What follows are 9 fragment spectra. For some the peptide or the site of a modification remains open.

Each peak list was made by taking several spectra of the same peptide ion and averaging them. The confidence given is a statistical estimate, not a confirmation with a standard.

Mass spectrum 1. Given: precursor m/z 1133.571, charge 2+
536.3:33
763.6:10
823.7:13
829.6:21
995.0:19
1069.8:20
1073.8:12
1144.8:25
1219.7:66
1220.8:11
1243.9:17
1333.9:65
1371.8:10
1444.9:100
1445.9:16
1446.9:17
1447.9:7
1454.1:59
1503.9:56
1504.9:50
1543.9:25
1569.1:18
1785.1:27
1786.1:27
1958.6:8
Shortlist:
1. NPVGNPIAGIDPEEIVDTRPY, 90%
Theoretical neutral mass: 2265.1277 Da
Order not shown by the fragments: N1-N5, P6-A8, D11-D17, T18-Y21
Assignments:
- y11, 1333.9
- y13, 1503.9
- y13 iso1, 1504.9
- y4, 536.3
- y16 iso1, 1786.1
- y16, 1785.1
- y12, 1446.9
- b8, 763.6
- y12 iso1, 1447.9

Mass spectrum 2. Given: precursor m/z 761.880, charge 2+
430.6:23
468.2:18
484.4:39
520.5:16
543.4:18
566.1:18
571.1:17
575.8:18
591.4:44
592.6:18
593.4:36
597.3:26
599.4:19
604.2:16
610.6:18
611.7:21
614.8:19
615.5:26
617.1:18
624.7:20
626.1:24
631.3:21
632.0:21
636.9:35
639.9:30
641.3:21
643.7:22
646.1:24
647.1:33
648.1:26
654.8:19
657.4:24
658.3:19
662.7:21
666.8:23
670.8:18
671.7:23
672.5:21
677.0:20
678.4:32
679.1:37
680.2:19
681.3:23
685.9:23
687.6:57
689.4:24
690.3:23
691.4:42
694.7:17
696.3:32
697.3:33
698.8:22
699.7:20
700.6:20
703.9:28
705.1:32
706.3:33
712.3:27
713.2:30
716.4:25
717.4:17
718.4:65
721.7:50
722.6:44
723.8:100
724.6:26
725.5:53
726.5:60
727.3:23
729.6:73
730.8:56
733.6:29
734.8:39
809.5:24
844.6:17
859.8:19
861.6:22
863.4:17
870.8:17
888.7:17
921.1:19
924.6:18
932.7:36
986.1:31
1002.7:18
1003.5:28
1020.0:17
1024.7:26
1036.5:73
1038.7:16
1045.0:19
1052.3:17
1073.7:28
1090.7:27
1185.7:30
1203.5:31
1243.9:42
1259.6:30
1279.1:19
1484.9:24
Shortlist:
1. NIWANDFAASLSTL, 90%
Theoretical neutral mass: 1521.7464 Da
Order not shown by the fragments: N1-A4, S12-L14
Assignments:
- y6, 591.4
- b6-NH3, 697.3
- b6-H2O, 696.3
- b11, 1203.5
- b9, 1003.5
- b10, 1090.7
- y8, 809.5
- b7, 861.6
- b5, 599.4
- y6 iso1, 592.6
- y9, 924.6
- b4-NH3, 468.2
- y10, 1038.7

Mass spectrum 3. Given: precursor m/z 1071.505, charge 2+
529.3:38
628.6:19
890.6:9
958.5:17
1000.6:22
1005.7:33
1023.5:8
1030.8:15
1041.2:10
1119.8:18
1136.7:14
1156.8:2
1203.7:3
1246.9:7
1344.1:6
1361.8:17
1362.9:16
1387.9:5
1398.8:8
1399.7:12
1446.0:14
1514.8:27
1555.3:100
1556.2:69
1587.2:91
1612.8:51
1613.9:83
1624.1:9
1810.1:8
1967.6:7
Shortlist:
1. AAPYDVYDQ[Deamidated]LDFDVPVGTR, 99%
Theoretical neutral mass: 2140.9953 Da
Order not shown by the fragments: P3-L10, P15-V16, G17-R19
Assignments:
- b14, 1613.9
- y5, 529.3
- y9, 1005.7
- b13, 1514.8
- y17(2+), 1000.6
- y6, 628.6
- b10-H2O, 1119.8
- b12, 1399.7
- y8, 890.6
- b16, 1810.1

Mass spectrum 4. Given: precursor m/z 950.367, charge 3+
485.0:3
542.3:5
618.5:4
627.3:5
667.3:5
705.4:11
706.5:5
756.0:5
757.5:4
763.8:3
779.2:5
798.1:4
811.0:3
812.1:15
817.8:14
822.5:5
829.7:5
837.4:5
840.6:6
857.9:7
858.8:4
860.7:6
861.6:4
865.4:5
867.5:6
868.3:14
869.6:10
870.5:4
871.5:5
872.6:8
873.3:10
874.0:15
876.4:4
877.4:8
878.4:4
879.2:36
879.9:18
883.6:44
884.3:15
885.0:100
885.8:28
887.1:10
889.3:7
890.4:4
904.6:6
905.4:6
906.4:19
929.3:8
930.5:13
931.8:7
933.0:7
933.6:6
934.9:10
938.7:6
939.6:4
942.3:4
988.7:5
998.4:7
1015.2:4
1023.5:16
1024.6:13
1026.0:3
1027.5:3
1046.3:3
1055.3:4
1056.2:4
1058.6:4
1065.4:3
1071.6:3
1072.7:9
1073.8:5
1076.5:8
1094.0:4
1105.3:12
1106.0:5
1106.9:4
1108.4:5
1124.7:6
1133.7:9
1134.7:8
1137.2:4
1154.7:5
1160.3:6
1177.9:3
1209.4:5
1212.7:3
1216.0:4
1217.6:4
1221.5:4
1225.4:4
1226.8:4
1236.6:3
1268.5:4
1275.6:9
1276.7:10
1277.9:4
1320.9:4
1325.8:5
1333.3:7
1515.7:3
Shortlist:
1. [Dimethyl]-GLTNQYYAGQ[Deamidated]EFDLGGHDK[Dimethyl]DS[Phospho]DS[Phospho]D, 99%
Theoretical neutral mass: 2848.0790 Da
Order not shown by the fragments: G1-T3, N4-Q5, A8-G16, H17-K19, D20-S21, D22-D24
Assignments:
- b21(3+), 812.1
- b7, 868.3
- y19-H3PO4(2+), 1105.3
- b6, 705.4
- y18(2+), 1072.7
- y21(2+), 1275.6
- b16(2+), 872.6
- b19(2+), 1076.5
- b5, 542.3
- b6 iso1, 706.5
- b11-H2O, 1236.6
- y9-H3PO4, 1065.4

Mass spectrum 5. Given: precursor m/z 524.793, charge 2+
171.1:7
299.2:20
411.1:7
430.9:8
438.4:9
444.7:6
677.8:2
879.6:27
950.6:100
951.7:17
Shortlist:
1. [Dimethyl]-AAQEALYVR, 90%
Theoretical neutral mass: 1047.5713 Da
Order not shown by the fragments: A1-A2, E4-R9
Assignments:
- b3, 299.2
- y7-H2O(2+), 430.9
- b2, 171.1
- b4-NH3, 411.1

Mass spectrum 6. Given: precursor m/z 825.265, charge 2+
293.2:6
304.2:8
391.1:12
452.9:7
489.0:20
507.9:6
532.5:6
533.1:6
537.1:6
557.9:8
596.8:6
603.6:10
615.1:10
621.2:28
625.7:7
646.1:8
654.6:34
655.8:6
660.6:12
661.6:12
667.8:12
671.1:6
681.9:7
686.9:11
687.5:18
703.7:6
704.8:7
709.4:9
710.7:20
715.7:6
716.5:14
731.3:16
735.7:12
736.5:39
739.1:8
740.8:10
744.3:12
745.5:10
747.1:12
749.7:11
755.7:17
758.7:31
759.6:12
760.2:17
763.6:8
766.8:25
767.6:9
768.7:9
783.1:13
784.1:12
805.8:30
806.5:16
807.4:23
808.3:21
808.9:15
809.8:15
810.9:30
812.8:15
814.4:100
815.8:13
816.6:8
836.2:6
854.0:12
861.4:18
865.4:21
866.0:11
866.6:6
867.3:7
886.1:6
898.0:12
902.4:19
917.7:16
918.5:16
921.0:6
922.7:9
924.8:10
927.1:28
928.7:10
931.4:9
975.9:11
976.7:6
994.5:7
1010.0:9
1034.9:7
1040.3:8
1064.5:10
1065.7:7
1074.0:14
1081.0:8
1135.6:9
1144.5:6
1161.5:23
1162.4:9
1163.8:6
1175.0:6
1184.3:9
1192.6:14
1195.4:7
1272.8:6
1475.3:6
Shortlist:
1. DEDES[Phospho]EEDDDSEK[Dimethyl], 99%
Theoretical neutral mass: 1648.5149 Da
Order not shown by the fragments: D1-E4
Assignments:
- y6, 736.5
- y11-H3PO4(2+), 654.6
- y12-H2O(2+), 758.7
- y5, 621.2
- y9, 1161.5
- y7, 865.4
- y10-H3PO4, 1192.6
- y3, 391.1
- y9 iso1, 1162.4
- b8-H3PO4, 931.4
- y2, 304.2
- y8, 994.5
- b12, 1475.3
- y9-H3PO4(2+), 532.5
- y10-H3PO4(2+), 596.8

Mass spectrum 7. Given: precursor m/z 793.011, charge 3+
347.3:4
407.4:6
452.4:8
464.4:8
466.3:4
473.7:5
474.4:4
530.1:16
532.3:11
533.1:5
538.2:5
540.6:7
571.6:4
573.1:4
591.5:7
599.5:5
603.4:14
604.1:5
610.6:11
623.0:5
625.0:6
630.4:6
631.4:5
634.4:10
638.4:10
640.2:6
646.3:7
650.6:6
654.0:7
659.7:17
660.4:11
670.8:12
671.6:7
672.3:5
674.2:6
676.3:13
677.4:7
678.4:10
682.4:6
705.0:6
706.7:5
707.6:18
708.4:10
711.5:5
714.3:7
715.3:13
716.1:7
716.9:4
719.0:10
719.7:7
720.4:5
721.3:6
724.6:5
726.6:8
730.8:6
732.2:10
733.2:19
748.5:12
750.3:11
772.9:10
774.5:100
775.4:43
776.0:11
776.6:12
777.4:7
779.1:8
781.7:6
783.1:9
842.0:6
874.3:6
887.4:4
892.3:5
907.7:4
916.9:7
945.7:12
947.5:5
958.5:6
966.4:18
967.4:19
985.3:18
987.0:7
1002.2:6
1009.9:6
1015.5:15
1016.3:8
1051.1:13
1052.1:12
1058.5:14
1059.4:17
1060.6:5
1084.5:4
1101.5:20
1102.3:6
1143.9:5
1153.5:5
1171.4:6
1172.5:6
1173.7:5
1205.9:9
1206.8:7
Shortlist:
1. [Dimethyl]-VAFN[Deamidated]DTPTAIFWT[Phospho]DY[Phospho]VATR, 85%
2. [Dimethyl]-VAFN[Deamidated]DTPTAIFWT[Phospho]DYVAT[Phospho]R, 10%
Positional isomers that this scan does not fully resolve.
Theoretical neutral mass: 2376.0116 Da
Order not shown by the fragments: V1-P7, T8-I10, T13-Y15, A17-R19
Assignments (best match):
- b7, 774.5
- b7 iso1, 775.4
- y7, 985.3
- b15(2+), 966.4
- y9(2+), 659.7
- b10, 1059.4
- b10(2+), 530.1
- y8, 1171.4
- y8 iso1, 1172.5
- b10 iso1, 1060.6
- y3, 347.3
- y7-H3PO4, 887.4

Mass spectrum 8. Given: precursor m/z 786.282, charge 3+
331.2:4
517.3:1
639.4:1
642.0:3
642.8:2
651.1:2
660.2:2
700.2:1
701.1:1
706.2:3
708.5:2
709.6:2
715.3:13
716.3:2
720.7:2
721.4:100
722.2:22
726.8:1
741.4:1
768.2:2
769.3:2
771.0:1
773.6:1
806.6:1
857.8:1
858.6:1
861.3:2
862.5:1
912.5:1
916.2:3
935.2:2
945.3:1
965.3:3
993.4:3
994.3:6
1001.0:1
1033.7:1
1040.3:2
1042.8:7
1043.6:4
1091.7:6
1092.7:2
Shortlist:
1. [Dimethyl]-FYEYDDES[Phospho]S[Phospho]EEDEVDKK[Acetyl], 45%
2. [Dimethyl]-FYEY[Phospho]DDES[Phospho]SEEDEVDKK[Acetyl], 10%
3. [Dimethyl]-FYEY[Phospho]DDESS[Phospho]EEDEVDKK[Acetyl], 10%
4. [Dimethyl]-FY[Phospho]EY[Phospho]DDESSEEDEVDKK[Acetyl], 5%
5. something else, 30%
Positional isomers that this scan does not fully resolve.
Assignments (best match):
- y16-H3PO4(2+), 1042.8
- y16(2+), 1091.7

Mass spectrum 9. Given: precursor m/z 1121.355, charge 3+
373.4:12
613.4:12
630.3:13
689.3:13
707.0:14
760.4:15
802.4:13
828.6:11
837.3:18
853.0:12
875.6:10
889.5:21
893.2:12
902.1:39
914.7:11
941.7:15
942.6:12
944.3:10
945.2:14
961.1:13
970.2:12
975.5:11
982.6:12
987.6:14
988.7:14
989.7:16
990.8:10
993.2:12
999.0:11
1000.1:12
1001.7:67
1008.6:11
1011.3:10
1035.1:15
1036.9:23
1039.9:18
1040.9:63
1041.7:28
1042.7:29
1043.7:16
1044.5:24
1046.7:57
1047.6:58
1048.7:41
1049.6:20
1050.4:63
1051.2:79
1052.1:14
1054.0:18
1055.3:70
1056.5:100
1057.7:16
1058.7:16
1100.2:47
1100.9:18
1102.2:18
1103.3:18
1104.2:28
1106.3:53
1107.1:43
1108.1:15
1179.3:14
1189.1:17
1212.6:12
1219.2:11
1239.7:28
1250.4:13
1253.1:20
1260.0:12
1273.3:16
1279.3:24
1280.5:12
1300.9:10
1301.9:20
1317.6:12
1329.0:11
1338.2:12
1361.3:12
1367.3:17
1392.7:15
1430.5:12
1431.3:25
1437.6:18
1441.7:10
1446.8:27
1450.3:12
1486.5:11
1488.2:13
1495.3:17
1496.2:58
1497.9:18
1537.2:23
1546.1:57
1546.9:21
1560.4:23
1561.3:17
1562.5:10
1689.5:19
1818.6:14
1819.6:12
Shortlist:
1. [Acetyl]-GMDVDEDDS[Phospho]DDDEEEDS[Phospho]EDEEEEETPK[Dimethyl], 90%
Theoretical neutral mass: 3361.0433 Da
Order not shown by the fragments: G1-E6, D7-D12, D16-S17, E18-E20, P26-K27
Assignments:
- b17(2+), 1051.2
- b17-H3PO4(2+), 1001.7
- b25(2+), 1546.1
- b18-H2O(2+), 1106.3
- y14(2+), 902.1
- b12, 1431.3
- b13, 1560.4
- y7, 889.5
- b21-H3PO4(2+), 1253.1
- b21(2+), 1301.9
- b14, 1689.5
- y13(2+), 837.3
- b24(2+), 1495.3
- b13 iso1, 1561.3
- y6, 760.4
- b15, 1818.6
- b6, 689.3
- b15 iso1, 1819.6
- y14-H3PO4(2+), 853.0
- b22-H3PO4(2+), 1317.6
- y3, 373.4
- y5-H2O, 613.4

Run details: The sample analysed here came from Arabidopsis thaliana. Method used for fragmentation: CID. Fragment m/z values are accurate only to about 0.5.